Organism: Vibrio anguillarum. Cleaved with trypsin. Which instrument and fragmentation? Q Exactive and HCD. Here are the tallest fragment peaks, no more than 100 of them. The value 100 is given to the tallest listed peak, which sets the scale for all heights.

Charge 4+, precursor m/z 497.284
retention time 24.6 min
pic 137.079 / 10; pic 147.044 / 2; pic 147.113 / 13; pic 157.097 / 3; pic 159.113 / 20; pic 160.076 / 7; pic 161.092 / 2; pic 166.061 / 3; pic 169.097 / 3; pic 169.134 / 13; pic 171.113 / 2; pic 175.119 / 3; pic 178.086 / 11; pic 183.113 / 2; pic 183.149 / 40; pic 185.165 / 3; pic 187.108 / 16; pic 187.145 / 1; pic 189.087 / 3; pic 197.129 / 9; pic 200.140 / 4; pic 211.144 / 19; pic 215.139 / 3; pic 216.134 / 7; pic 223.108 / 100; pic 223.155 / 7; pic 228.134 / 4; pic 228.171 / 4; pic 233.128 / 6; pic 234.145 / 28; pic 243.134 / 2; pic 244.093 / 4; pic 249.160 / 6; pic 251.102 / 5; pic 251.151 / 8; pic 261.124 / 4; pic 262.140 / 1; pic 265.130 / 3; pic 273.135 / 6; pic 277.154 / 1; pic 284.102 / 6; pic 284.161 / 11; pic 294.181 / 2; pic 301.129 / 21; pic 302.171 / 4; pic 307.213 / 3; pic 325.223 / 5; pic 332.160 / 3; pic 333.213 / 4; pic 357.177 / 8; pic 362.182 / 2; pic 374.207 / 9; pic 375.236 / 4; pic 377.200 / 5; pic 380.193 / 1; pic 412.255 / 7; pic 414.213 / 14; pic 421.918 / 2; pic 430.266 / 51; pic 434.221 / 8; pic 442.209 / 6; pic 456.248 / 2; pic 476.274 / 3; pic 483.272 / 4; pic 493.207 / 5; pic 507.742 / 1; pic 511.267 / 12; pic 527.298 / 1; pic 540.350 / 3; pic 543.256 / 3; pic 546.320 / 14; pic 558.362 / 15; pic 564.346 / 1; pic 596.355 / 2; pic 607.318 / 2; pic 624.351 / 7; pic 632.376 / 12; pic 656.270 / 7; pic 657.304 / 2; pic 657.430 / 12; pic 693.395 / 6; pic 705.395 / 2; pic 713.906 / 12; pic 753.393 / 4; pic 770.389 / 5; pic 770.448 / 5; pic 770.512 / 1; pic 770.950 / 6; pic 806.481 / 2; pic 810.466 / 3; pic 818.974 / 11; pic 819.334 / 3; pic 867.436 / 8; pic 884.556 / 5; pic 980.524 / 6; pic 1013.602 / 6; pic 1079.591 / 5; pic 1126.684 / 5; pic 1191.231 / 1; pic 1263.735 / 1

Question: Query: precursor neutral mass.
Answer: 1985.107 Da, obtained as 4 × (m/z − 1.00728).

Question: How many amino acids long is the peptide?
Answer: 17 residues in total.

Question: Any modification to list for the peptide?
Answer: No, nothing to report.

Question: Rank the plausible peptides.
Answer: VSYPIYHIENIVKPVSK (99%)

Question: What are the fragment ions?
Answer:
430.266  y4
234.145  y2
159.113  a2
187.108  b2
558.362  y5
546.320  y14+++
414.213  internal IYH
147.113  y1
713.906  y12++
657.430  y6
511.267  internal PIYH
632.376  y11++
818.974  y14++
284.161  internal PVS
374.207  internal YPI
357.177  internal IEN
216.134  y2-H2O
412.255  y4-H2O
624.351  internal PIYHI
770.950  y13++ M+1
1013.602  y9
325.223  internal VKP
1126.684  y10
770.448  y13++
884.556  y8
753.393  internal PIYHIE
333.213  y3
476.274  y12+++
810.466  y14-NH3++
169.097  b2-H2O
332.160  b3-H2O
543.256  internal YHIE
540.350  y5-H2O
705.395  y12-NH3++
421.918  y11+++
456.248  internal ENIV
362.182  internal HIE-H2O
1263.735  y11
527.298  internal IYHI
770.512  y7
380.193  internal HIE

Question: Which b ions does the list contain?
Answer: b2.

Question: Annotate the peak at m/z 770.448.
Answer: m/z 770.448 corresponds to y13++, i.e. the last 13 residues (IYHIENIVKPVSK), charge 2+.

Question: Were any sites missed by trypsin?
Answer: No missed cleavages.

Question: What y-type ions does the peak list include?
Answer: y1, y2, y3, y4, y5, y6, y7, y8, y9, y10, y11, y12, y13 and y14.